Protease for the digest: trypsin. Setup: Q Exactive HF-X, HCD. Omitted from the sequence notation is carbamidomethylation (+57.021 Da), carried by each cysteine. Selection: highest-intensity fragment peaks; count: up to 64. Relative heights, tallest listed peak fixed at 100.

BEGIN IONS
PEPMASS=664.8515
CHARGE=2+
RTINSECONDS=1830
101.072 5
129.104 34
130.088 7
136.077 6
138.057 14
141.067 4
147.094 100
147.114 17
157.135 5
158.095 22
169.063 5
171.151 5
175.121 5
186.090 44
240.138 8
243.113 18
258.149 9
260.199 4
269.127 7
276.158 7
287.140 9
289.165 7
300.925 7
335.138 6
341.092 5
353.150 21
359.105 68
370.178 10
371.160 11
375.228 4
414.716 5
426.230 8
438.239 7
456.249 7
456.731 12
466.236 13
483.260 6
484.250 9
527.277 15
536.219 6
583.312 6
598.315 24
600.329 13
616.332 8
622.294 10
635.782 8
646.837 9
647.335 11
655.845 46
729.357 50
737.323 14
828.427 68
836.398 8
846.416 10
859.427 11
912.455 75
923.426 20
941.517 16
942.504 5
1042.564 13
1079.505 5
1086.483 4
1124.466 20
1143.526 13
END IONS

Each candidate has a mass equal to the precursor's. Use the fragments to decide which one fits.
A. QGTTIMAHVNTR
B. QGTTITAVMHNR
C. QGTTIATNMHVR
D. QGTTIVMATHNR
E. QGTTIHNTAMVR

QGTTIVMATHNR, labeled D. Count the b and y ions that match: 7 for A, 8 for B, 7 for C, 11 for D and 7 for E.

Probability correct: 99%
Peak assignments:
- y7, 828.427
- y6, 729.357
- prec-H2O^2+, 655.845
- b2, 186.090
- y5, 598.315
- a2, 158.095
- y8, 941.517
- y4, 527.277
- y9, 1042.564
- b4-NH3, 371.160
- b4-H2O, 370.178
- b3, 287.140
- b5-NH3, 484.250
- y3, 426.230
- y2, 289.165
- b3-H2O, 269.127
- b5-H2O, 483.260
- b6-NH3, 583.312
- b2-NH3, 169.063
- a1, 101.072
- y1, 175.121
- y7^2+, 414.716
Further peaks fit a co-eluting peptide: NAGYSVDGAM(ox)AEK (2+), giving y1 147.114, b3 243.113, y2 276.158, y6 622.294, y7 737.323, y8 836.398, y9 923.426